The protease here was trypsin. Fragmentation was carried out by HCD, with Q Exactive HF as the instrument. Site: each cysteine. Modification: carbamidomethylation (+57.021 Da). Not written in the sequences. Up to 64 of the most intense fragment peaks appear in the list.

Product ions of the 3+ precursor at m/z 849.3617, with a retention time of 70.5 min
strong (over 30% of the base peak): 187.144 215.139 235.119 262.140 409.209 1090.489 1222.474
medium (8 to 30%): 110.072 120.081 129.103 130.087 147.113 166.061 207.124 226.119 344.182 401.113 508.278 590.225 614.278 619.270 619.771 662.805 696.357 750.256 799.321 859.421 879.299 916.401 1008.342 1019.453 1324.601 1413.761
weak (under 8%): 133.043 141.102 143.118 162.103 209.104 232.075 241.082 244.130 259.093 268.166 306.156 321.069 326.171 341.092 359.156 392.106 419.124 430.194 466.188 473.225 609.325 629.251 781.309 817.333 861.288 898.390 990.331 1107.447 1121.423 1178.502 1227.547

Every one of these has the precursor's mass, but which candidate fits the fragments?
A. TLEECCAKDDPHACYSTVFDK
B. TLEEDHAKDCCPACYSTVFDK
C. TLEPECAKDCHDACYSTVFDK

A fits best. b and y ion matches: 18 for A, 12 for B and 11 for C.

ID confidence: very high
Labelled peaks:
  147.113 y1+
  262.140 y2+
  409.209 y3+
  508.278 y4+
  609.325 y5+
  696.357 y6+
  859.421 y7+
  1019.453 y8+
  1090.489 y9+
  1227.547 y10+
  614.278 y10++
  1324.601 y11+
  662.805 y11++
  215.139 b2+
  344.182 b3+
  473.225 b4+
  1107.447 b9+
  1222.474 b10+
  129.103 y1-H2O+
  130.087 y1-NH3+
  244.130 y2-H2O+
  326.171 b3-H2O+
  187.144 a2+
  207.124 int. PH-CO
  209.104 int. HA
  232.075 int. CA
  235.119 int. PH
  241.082 int. EE-H2O
  259.093 int. EE
  306.156 int. PHA
  321.069 int. CC
  359.156 int. KDD
  392.106 int. CCA
  401.113 int. EEC-H2O
  419.124 int. EEC
  430.194 int. AKDD
  466.188 int. PHAC
  629.251 int. PHACY
  110.072 imm H
  120.081 imm F
  133.043 imm C(cam)